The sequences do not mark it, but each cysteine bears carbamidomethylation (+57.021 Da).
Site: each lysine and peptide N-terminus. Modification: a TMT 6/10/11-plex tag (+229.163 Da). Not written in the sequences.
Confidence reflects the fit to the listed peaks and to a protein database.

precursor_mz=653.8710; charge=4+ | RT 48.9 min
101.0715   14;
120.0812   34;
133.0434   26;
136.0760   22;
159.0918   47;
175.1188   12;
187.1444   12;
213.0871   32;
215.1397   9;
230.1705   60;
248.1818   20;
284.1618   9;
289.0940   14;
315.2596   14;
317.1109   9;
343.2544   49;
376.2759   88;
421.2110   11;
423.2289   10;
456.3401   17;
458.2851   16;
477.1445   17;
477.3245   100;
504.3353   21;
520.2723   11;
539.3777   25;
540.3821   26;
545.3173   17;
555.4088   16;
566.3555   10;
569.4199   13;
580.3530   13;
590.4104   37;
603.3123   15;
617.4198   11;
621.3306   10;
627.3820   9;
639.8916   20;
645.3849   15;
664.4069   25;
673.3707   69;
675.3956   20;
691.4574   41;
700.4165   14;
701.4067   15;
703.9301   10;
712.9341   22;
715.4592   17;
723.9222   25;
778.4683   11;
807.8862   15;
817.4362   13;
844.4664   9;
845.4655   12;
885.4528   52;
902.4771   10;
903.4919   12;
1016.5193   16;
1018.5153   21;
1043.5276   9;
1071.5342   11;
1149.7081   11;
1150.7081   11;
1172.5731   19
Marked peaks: 101.07: imm. Q, 230.17: whole tag, 315.26: a1, 343.25: b1, 376.28: y1, 504.34: y2, 617.42: y3, 715.46: b5
Call: LAISTPDAPATQDGVESLLQK, 90%
Elemental formula: C109[13C]8H196N26[15N]2O38 | Precursor mass error: +2.8 ppm | Protein: mRNA m(6)A methyltransferase (Mettl3, Q4V8G6) | Stretches of unproven order: A2-T5, P6-L18

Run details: Sample: Rattus norvegicus. Recorded for this sample: material: adenohypophysis; multiplexed conditions: negative control and GnRH (gonadorelin) treated. Digested with trypsin. Fragmentation by HCD; spectra measured on Q Exactive HF.